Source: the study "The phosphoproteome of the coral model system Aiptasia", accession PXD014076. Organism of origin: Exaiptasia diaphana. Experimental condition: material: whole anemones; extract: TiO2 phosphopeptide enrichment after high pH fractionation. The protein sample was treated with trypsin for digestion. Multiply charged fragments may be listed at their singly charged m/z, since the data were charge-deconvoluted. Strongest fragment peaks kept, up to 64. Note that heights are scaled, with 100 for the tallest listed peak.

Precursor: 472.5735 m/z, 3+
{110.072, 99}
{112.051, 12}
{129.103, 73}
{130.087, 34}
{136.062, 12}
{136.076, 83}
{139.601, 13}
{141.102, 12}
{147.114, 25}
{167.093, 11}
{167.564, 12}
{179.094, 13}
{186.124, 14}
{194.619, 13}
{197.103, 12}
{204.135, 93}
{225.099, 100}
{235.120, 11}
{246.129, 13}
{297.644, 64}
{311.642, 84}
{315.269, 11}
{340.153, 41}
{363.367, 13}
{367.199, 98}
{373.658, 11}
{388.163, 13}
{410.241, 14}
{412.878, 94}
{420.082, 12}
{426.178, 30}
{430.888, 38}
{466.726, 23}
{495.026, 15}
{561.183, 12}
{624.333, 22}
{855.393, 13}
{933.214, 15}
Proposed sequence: SHYPHGIGTVYGK
P(correct): 99%
Modified residues: none | Monoisotopic mass: 1414.6993 Da | Error: -0.5 ppm | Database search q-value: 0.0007 | Taxon: Exaiptasia diaphana | Precursor neutral mass: 1414.699 Da
Fragment matches: 147.114 [y1]; 204.135 [y2]; 367.199 [y3]; 624.333 [y6]; 225.099 [b2]; 388.163 [b3]; 311.642 [b5(2+)]; 340.153 [b6(2+)]; 129.103 [y1-18]; 130.087 [y1-17]; 186.124 [y2-18]; 466.726 [b9-18(2+)]; 197.103 [a2]; 235.120 [internal-PH]; 110.072 [imm. H]; 136.076 [imm. Y]